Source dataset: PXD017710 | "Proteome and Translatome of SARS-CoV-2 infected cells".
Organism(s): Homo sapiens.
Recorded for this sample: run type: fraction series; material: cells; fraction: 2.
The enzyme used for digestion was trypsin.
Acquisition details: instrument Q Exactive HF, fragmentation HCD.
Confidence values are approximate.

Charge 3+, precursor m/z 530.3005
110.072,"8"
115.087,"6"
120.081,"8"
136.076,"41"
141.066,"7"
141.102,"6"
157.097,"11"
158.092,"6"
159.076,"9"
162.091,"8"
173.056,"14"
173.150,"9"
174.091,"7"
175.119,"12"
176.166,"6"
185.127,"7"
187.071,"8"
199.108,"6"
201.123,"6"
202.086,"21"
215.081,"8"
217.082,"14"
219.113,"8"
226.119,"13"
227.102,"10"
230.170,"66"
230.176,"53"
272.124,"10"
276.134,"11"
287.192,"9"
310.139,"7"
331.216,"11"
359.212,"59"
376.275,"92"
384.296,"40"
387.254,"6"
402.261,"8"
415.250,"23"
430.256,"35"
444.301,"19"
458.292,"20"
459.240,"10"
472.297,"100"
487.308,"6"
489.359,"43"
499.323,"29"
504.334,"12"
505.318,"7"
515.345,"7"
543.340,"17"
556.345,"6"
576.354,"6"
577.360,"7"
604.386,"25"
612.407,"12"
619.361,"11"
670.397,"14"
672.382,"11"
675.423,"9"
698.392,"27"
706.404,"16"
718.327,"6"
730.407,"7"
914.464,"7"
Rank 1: [TMT6plex]-ELPETDADLK[TMT6plex]
Confidence: secure
Mods: a TMT 6/10/11-plex tag on the N-terminus and a TMT 6/10/11-plex tag on K10; Calculated monoisotopic mass: 1587.8761 Da; Precursor mass error: +2.2 ppm; Explained intensity: 42%; Backbone bonds with an ion: 7 of 9
Assignments:
intact tag: 230.170
a1: 331.216
b1: 359.212
y1: 376.275
a2: 444.301
b2: 472.297
y2: 489.359
y3: 604.386
a4: 670.397
y4: 675.423
b4: 698.392
b6: 914.464